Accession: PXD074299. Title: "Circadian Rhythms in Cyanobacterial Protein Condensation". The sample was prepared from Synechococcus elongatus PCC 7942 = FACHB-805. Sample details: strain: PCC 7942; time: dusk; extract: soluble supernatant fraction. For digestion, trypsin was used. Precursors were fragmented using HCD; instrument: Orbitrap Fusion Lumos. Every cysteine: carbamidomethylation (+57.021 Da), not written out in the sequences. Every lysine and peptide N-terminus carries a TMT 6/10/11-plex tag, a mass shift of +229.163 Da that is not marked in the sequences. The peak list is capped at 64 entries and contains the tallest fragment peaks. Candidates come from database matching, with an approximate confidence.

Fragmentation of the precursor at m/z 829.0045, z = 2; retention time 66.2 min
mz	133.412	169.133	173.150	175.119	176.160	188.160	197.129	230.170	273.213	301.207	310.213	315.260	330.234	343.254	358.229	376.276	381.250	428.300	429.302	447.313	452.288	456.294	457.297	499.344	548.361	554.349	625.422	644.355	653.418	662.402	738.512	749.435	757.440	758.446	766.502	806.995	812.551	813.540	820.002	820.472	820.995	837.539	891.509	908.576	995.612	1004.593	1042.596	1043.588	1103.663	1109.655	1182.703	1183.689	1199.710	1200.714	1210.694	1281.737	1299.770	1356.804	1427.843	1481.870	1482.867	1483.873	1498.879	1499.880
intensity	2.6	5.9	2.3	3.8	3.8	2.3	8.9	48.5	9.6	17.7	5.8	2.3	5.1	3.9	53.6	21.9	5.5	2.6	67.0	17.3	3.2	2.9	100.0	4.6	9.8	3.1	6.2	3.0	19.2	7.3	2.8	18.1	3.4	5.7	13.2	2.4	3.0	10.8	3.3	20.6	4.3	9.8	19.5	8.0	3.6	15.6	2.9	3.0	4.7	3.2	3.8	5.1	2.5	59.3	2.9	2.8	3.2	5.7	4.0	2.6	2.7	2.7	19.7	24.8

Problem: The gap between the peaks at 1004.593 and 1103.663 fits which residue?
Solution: The difference is 99.070, which corresponds to valine (V), residue mass 99.068.

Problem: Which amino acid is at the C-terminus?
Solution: K, lysine.

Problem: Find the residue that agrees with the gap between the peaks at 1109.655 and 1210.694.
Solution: Gap of 101.039 observed, consistent with residue mass 101.048 for threonine (T).

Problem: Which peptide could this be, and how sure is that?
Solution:
  AGVPVLAASNTAK (prob. 99%)

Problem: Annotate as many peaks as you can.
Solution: y1 (376.276), y2 (447.313), y3 (548.361), y4 (662.402), y5 (749.435), y6 (820.472), y7 (891.509), y8 (1004.593), y9 (1103.663), y10 (1200.714), y12 (1356.804), b1 (301.207), b2 (358.229), b3 (457.297), b4 (554.349), b5 (653.418), b6 (766.502), b7 (837.539), b8 (908.576), b9 (995.612), b10 (1109.655), b11 (1210.694), b12 (1281.737), y10-H2O (1182.703), y10-NH3 (1183.689), a1 (273.213), a2 (330.234), a3 (429.302), a5 (625.422), a6 (738.512), p-H2O^2 (820.002), int. VP-CO (169.133), int. VP (197.129), int. PVL (310.213), int. PVLA (381.250), int. PVLAA (452.288), intact tag (230.170)

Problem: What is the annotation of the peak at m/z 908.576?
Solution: The identity of the m/z 908.576 peak is b8: the first 8 residues (AGVPVLAA), charge 1+.

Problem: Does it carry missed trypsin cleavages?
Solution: Count: 0.

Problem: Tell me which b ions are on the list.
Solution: b1, b2, b3, b4, b5, b6, b7, b8, b9, b10, b11 and b12.

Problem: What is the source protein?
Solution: Branched-chain amino-acid ABC transport system periplasmic binding protein (SEA0029, Q935X0), residues 129 to 141.